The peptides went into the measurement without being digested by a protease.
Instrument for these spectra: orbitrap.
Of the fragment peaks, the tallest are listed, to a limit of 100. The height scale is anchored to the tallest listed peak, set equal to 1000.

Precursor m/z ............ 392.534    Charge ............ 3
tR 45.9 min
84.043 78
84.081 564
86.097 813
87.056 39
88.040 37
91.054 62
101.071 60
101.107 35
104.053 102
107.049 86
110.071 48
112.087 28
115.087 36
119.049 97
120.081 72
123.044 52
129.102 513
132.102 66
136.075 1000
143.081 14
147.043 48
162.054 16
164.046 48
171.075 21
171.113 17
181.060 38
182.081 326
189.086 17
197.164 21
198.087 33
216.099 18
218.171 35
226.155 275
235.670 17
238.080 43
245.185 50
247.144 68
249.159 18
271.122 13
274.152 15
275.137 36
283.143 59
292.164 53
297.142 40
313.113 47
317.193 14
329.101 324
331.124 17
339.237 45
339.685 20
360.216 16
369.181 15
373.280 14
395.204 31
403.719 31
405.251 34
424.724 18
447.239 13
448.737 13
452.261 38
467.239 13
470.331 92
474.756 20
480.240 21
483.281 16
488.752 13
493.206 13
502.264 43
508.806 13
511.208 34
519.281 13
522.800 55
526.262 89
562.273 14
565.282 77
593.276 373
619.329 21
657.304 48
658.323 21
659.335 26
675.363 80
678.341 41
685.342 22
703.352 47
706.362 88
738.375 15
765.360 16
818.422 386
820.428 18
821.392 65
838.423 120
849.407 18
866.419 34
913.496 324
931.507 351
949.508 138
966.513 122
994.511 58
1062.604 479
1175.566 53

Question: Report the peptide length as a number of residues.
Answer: Peptide length = 9 residues.

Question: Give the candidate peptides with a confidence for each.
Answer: KYLNMRSTY
Posterior probability: 99%

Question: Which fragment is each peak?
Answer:
182.081 y1
526.262 y4
657.304 y5
292.164 b2
405.251 b3
403.719 b6++
447.239 b7++
994.511 b8
866.419 y7-H2O
274.152 b2-H2O
275.137 b2-NH3
502.264 b4-NH3
395.204 b6-NH3++
488.752 b8-H2O++
101.107 a1
966.513 a8
84.081 imm K-NH3
86.097 imm L/I
87.056 imm N
104.053 imm M
112.087 imm R-NH3
136.075 imm Y

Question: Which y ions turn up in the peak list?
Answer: y1, y4 and y5.

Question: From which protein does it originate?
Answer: Vesicle-trafficking protein SEC22b (SEC22B, O75396), residues 185 to 193.

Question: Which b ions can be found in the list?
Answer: b2, b3, b6, b7 and b8.